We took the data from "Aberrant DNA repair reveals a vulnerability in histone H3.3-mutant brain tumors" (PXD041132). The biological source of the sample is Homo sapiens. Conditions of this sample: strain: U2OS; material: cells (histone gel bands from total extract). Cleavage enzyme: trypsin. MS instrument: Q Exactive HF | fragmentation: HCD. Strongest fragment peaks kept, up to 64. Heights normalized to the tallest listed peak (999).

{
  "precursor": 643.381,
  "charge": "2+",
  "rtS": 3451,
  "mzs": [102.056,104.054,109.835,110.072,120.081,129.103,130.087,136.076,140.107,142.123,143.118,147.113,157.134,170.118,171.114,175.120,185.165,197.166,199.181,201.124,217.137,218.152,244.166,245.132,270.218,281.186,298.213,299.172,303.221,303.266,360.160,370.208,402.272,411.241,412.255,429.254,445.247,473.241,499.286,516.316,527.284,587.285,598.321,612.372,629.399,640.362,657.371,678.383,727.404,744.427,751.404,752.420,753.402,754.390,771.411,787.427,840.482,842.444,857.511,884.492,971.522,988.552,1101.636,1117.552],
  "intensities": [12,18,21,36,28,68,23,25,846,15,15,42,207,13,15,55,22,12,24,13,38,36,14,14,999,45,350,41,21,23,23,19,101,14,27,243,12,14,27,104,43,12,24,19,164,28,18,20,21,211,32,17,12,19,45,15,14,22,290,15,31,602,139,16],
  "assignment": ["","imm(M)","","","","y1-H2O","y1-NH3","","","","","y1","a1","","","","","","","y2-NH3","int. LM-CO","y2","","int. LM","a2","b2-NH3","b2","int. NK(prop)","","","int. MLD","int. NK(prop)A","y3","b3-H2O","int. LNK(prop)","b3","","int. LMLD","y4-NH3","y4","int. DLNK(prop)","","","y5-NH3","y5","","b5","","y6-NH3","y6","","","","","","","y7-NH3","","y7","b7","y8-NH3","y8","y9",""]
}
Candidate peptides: {"K(prop)LMLDLNK(prop)AK": 0.80, "(prop)-KLMLDLNK(prop)AK": 0.05}
Same sequence; the site is what is uncertain.
Neutral mass: 1284.747 Da